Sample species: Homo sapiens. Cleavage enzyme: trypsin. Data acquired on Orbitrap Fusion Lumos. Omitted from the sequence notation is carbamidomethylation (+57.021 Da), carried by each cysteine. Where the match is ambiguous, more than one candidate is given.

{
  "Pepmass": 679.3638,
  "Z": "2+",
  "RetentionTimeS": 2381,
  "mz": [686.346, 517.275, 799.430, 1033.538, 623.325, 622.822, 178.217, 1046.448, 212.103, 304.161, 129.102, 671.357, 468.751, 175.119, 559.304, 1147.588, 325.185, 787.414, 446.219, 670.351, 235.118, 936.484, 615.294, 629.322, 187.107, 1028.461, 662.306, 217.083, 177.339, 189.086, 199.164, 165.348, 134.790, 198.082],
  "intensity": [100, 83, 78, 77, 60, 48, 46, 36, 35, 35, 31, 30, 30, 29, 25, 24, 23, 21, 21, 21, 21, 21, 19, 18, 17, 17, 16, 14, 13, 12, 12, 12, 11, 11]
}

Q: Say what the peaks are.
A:
y1 +R 175.119
y2 +E 304.161
y5 +PVE 629.322
y6 +G 686.346
y7 +L 799.430
y8 +H 936.484
y8^2+ 468.751
y9 +P 1033.538
y9^2+ 517.275
y10 +N 1147.588
y11^2+ +P 622.822
b3 +IPN 325.185
b5 +PH 559.304
parent-H2O^2+ 670.351
int PN 212.103
int PH 235.118
y11^2+ isotope 623.325

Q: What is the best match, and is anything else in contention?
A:
  IPNPHLGPVEER (prob. 0.99)

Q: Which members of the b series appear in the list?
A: b3 and b5.

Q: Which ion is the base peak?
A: The peak at m/z 686.346 comes from y6, that is, the last 6 residues (GPVEER), charge 1+.

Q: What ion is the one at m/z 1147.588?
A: m/z 1147.588 is due to y10, that is, the last 10 residues (NPHLGPVEER), charge 1+.

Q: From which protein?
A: Dysferlin (DYSF, O75923), residues 1738 to 1749.